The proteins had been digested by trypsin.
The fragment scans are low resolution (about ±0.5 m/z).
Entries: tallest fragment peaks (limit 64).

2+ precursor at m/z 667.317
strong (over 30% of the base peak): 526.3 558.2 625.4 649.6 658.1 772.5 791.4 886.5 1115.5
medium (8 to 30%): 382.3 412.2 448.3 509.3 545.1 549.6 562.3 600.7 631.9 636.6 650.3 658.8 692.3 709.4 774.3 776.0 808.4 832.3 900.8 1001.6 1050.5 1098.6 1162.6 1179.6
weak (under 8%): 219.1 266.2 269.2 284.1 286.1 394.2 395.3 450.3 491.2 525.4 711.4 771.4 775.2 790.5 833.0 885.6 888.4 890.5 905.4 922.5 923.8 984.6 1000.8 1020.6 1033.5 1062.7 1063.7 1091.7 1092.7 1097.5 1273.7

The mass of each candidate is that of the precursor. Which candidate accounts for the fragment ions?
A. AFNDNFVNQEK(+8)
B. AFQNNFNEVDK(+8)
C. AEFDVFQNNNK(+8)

A

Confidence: confident
Fragment annotation: y4 at 526.3, y5 at 625.4, y9 at 1115.5, y9²⁺ at 558.2, y6 at 772.5, precursor-H2O²⁺ at 658.1, b7-NH3 at 791.4, y7 at 886.5, b6-NH3 at 692.3, y8 at 1001.6, y10²⁺ at 631.9, b7 at 808.4, b6 at 709.4, b4 at 448.3, b5 at 562.3, b10 at 1179.6, y4-NH3 at 509.3, y9-NH3 at 1098.6, b10-NH3 at 1162.6, b9 at 1050.5, y3 at 412.2, b9-NH3 at 1033.5, b2 at 219.1, y2 at 284.1, y3-H2O at 394.2, b8 at 922.5, b7-H2O at 790.5, y9-H2O at 1097.5, b8-NH3 at 905.4, y8-NH3 at 984.6, y2-H2O at 266.2